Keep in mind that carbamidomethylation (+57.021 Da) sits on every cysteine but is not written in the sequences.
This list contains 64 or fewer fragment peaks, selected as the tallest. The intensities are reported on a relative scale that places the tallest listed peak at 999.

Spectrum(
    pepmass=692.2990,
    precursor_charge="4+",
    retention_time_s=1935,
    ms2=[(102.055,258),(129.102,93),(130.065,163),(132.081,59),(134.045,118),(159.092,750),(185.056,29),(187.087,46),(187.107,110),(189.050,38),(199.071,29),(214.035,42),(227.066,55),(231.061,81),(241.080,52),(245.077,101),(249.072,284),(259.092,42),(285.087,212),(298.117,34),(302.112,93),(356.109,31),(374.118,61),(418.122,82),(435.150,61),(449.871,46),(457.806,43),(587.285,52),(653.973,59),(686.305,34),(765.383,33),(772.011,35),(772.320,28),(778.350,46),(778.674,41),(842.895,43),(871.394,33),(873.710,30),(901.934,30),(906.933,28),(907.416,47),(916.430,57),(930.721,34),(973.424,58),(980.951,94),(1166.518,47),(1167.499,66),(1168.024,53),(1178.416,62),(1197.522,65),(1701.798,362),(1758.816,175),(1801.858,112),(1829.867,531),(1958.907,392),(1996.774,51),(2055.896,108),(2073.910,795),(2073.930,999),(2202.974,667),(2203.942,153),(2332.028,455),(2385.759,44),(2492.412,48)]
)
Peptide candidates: {"KSSERNTAEIREQGDGAEDEEWDD": "90%"}
Modifications: none
Molecular formula: C110H168N34O50
Error: +0.7 ppm
Bond coverage: 10 of 23
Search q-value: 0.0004
Species: Mus musculus
Precursor neutral mass: 2765.167 Da
Ion assignments: 2073.93 b19, 159.09 Imm-W, 2202.97 b20, 1829.87 b17, 2332.03 b21, 1958.91 b18, 1701.80 b15, 249.07 y2, 102.06 Imm-E, 1758.82 b16, 134.05 y1, 2055.90 b19-18, 245.08 internal-ED, 302.11 internal-WD, 231.06 y2-18, 435.15 y3, 374.12 internal-EDE, 227.07 internal-ED-18, 241.08 internal-EE-18, 1166.52 b21^2+, 842.90 b15-17^2+, 259.09 internal-EE, 871.39 b16-17^2+, 765.38 b13^2+, 356.11 internal-EDE-18, 906.93 b17-17^2+

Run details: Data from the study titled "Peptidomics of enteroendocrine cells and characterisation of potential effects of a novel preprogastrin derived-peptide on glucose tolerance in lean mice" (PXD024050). The sample derives from Mus musculus. The peptides were analyzed without enzymatic digestion. Analysis was carried out on Q Exactive.